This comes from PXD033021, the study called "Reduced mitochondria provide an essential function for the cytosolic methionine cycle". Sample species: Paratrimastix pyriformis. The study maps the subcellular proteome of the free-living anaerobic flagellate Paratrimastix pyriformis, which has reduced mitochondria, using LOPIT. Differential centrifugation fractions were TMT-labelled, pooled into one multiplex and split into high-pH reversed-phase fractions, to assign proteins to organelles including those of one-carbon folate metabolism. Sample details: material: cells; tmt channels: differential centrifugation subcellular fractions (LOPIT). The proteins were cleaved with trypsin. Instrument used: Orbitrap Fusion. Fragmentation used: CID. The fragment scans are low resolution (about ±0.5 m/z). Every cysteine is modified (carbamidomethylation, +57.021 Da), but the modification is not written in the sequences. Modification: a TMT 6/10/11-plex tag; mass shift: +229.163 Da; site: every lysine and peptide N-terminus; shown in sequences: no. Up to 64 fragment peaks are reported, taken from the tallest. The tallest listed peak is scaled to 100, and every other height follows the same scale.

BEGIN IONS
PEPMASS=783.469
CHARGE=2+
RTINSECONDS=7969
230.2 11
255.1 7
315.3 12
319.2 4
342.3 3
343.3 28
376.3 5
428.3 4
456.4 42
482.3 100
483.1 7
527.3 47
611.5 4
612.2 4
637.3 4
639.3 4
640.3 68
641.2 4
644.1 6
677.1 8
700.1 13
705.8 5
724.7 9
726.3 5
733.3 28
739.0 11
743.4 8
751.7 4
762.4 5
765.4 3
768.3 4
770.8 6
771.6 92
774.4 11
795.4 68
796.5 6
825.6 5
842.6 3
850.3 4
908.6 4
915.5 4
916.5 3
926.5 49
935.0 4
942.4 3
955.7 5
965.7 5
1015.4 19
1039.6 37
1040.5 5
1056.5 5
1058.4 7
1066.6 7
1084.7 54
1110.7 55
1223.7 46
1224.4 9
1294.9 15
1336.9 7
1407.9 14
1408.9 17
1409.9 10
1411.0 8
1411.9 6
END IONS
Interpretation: LLALMPSEPLPR
Estimated probability: 99%
Other possibilities: -
Modifications: only the fixed ones
Chemical formula: C69[13C]4H125N16[15N]O18S
Share of listed intensity explained: 73%
Bonds covered: 8 of 11
Source protein: Anaphase-promoting complex subunit 1 (PAPYR_4389, A0ABQ8UK94)
Location: 1722-1733
Organism: Paratrimastix pyriformis
Residues the ladder does not order: P6-S7, P9-L10, P11-R12
Ions assigned: 255.1 y2-NH3; 315.3 a1; 343.3 b1; 428.3 a2; 456.4 b2; 482.3 y4; 527.3 b3; 611.5 y5; 640.3 b4; 641.2 b4 M+1; 743.4 a5; 771.6 b5; 774.4 parent-H2O++; 795.4 y7; 796.5 y7 M+1; 908.6 y8-H2O; 926.5 y8; 955.7 b7; 1039.6 y9; 1040.5 y9 M+1; 1066.6 b8-H2O; 1084.7 b8; 1110.7 y10; 1223.7 y11; 1294.9 b10